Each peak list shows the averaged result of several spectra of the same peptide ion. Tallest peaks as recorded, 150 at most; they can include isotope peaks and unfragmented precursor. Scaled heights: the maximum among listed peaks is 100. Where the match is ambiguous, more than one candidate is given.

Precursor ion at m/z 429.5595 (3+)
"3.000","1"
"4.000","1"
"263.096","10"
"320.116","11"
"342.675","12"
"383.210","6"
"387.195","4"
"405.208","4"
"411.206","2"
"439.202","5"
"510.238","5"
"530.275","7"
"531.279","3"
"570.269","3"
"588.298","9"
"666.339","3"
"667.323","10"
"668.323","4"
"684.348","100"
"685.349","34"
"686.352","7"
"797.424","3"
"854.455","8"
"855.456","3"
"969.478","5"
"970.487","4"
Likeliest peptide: GLFDGLPGFHAR
Assignment confidence: 99%
PTMs: none | Elemental formula: C60H87N17O15 | Calculated mass: 1285.6568 Da | Explained intensity: 91% | Bond coverage: 6 of 11 | Order not fixed by the main ion series: G1-F3, P7-G8, H10-R12
Annotated peaks: 263.096 = int FD | 320.116 = int FDG | 342.675 = y6(2+) | 383.210 = y3 | 439.202 = int PGFH | 510.238 = int PGFHA | 530.275 = y4 | 531.279 = y4+i | 570.269 = y5-NH3 | 667.323 = y6-NH3 | 668.323 = y6-NH3+i | 684.348 = y6 | 685.349 = y6+i | 686.352 = y6+2i | 797.424 = y7 | 854.455 = y8 | 855.456 = y8+i | 969.478 = y9 | 970.487 = y9+i

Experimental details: The sample was prepared from Zea mays. Fragment ions were generated by CID.